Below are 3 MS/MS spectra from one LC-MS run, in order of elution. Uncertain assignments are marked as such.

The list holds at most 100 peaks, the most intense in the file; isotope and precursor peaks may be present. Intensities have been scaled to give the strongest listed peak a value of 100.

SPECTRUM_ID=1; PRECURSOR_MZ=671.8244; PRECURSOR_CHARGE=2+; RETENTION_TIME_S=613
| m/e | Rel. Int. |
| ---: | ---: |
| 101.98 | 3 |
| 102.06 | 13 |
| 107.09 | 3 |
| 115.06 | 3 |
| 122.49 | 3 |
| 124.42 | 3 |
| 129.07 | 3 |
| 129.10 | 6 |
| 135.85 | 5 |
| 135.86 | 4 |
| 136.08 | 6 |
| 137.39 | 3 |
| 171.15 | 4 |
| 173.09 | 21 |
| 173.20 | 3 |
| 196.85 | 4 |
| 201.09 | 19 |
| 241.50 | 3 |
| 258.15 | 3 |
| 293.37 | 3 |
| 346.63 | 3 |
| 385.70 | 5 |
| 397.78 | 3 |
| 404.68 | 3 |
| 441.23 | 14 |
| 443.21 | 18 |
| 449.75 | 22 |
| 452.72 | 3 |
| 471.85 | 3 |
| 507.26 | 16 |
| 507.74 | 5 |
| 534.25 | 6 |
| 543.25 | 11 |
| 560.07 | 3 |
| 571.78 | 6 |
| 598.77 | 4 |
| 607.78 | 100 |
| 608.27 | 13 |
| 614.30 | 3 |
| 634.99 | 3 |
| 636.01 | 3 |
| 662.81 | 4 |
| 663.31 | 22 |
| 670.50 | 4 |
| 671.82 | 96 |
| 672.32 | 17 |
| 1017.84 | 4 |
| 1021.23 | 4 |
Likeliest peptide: no reliable match

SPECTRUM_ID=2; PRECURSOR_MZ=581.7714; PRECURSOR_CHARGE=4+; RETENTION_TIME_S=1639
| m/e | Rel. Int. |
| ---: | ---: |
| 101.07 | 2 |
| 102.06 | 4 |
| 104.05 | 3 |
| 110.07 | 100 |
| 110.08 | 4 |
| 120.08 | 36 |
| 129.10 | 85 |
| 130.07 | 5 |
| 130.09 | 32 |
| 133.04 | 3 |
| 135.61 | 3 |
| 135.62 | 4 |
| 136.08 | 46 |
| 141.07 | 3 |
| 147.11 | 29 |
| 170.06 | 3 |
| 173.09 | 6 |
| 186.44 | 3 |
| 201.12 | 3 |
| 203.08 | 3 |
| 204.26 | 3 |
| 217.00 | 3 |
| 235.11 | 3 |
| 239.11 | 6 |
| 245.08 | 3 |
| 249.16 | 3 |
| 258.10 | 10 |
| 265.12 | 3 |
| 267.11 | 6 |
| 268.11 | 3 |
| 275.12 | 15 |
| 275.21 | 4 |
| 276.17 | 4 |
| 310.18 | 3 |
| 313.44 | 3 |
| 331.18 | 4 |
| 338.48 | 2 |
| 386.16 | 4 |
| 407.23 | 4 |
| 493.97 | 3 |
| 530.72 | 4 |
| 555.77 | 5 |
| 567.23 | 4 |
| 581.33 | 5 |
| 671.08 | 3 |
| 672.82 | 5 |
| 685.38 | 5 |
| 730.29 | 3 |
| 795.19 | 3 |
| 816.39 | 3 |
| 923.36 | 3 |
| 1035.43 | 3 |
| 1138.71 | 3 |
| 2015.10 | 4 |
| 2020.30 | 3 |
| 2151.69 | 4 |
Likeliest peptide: HHEYYLHMDGRGNYEFKK, 90%
Theoretical neutral mass: 2323.0593 Da; Taxon: Mus musculus
Peak identities:
immonium E	102.06
immonium M	104.05
immonium H	110.07
immonium F	120.08
y1-H2O	129.10
y1-NH3	130.09
immonium Y	136.08
y1	147.11
HE-CO internal	239.11
HE internal	267.11
HE internal M+1	268.11
b2	275.12
y2	275.21
FK internal	276.17
b3-H2O	386.16
b4	567.23
y11^2	672.82
b5	730.29

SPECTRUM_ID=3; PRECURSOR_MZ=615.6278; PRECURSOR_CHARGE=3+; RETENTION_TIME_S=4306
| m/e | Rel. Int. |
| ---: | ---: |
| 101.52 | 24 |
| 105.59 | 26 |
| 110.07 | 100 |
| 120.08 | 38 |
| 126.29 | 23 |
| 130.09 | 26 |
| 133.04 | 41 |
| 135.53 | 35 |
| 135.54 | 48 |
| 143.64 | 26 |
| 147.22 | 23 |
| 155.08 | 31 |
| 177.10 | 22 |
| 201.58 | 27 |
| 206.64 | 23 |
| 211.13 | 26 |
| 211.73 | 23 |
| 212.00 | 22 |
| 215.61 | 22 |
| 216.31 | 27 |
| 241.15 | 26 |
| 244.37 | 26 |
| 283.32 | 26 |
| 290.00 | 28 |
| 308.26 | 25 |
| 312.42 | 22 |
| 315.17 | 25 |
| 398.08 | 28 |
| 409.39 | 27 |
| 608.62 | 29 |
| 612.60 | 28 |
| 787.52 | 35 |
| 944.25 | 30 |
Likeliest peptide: not identified

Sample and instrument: Biological source: Mus musculus. The study measures protein turnover and expression of intestinal epithelial cell proteins in mice by in vivo stable isotope labelling over time. Five intestinal segments are compared, and germ-free mice are compared with conventionally raised mice. Epithelial cells were lysed in boiling SDS buffer, digested with LysC by FASP and fractionated by SAX into pH fractions. Mucus samples were prepared by FASP with guanidinium chloride. Analysis was by nanoLC-MS/MS on a Q Exactive. Sample details: fraction: SAX fraction pH 3. Dissociation method: HCD.